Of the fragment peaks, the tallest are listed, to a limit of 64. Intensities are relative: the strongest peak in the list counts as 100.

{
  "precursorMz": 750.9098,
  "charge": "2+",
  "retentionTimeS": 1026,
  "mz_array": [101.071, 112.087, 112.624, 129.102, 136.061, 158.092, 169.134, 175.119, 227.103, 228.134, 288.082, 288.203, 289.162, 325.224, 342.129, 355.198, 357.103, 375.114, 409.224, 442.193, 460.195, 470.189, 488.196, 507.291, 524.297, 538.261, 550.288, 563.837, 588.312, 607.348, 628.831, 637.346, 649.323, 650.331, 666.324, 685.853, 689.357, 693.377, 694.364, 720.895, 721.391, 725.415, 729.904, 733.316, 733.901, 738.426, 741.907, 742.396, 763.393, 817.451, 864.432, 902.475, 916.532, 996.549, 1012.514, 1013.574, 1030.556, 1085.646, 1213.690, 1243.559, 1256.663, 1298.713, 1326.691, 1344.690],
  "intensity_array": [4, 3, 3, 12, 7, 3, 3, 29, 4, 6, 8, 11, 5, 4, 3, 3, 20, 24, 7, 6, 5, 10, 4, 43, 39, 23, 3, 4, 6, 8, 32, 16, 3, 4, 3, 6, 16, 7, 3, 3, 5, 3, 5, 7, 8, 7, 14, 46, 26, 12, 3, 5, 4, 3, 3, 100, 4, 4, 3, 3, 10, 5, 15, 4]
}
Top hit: LNPEKRPGCFLAR, strong, 90%
PTMs: none; Monoisotopic mass: 1499.8031 Da; Mass error: +1.3 ppm; Bond coverage: 5 of 12; Observed mass: 1499.805 Da
Marked peaks: 112.087 = immonium R-NH3, 158.092 = y1-NH3, 175.119 = y1, 228.134 = b2, 355.198 = internal PEK, 524.297 = y9 2+, 628.831 = y11-NH3 2+, 637.346 = y11 2+, 685.853 = y12-NH3 2+, 694.364 = y12 2+, 721.391 = b6-NH3, 738.426 = b6, 741.907 = parent-H2O 2+, 742.396 = parent-NH3 2+, 763.393 = y7, 902.475 = y8-NH3, 1030.556 = y9-NH3, 1256.663 = y11-NH3, 1326.691 = b12

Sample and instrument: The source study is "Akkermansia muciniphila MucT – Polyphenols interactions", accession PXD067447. Organism of origin: Akkermansia muciniphila ATCC BAA-835. Experimental condition: strain: MucT (ATCC BAA-835); material: cells; medium: basal medium; treatment: vehicle control; time: 21 h. Digestion: trypsin. Peptides were fragmented with HCD and the spectra were recorded on Orbitrap Exploris 480.